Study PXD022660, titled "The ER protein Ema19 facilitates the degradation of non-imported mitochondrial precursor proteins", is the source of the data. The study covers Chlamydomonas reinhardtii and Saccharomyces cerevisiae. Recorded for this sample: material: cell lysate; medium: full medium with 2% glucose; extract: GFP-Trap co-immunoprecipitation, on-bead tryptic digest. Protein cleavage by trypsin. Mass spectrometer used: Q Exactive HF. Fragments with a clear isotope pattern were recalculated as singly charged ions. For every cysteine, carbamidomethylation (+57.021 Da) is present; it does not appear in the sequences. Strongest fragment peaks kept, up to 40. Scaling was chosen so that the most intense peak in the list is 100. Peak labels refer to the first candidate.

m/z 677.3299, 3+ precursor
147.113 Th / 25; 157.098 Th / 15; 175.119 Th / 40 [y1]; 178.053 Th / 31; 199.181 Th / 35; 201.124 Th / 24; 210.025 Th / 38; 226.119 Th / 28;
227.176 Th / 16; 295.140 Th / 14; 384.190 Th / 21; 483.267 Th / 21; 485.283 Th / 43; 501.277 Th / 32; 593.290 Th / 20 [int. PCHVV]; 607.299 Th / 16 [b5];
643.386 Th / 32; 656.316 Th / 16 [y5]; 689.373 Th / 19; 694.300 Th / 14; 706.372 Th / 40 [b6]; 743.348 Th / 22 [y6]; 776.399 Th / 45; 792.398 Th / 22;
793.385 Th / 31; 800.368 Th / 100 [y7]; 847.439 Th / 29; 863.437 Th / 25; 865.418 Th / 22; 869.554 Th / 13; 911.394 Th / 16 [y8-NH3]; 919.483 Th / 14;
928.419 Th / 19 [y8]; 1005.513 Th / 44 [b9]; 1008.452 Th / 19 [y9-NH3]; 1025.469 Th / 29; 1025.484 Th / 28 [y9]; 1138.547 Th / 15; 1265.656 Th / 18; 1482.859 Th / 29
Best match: IPCHVVLADPQGSGFYNR
Confidence: 0.90
Also possible: none
Monoisotopic mass: 2028.9840 Da
Mass error: -7.9 ppm
Bond coverage: 8 of 17
Organism: Saccharomyces cerevisiae
Precursor neutral mass: 2028.968 Da